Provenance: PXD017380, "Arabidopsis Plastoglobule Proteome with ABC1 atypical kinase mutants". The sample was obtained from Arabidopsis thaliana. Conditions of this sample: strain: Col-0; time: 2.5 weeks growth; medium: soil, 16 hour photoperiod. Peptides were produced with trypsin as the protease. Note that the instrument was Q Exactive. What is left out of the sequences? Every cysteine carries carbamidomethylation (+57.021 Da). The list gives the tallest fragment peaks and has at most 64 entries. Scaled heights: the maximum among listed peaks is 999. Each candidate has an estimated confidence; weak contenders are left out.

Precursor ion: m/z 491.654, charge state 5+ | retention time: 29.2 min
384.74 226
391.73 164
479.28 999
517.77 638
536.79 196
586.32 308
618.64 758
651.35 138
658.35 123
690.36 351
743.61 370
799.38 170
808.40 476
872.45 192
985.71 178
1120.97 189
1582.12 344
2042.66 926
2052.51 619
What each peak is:
479.28: y7^2
536.79: y8^2
586.32: y9^2
808.40: y13^2
872.45: y14^2
799.38: y13-H2O^2
Best candidate: TGDLPVQKEGEEVDYRNVLHR - 90%
Modifications: none
Chemical formula: C105H168N32O36
Theoretical neutral mass: 2453.2299 Da
Bonds covered: 5 of 20
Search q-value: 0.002
Residues the ladder does not order: T1-Q7, E9-E12, Y15-R21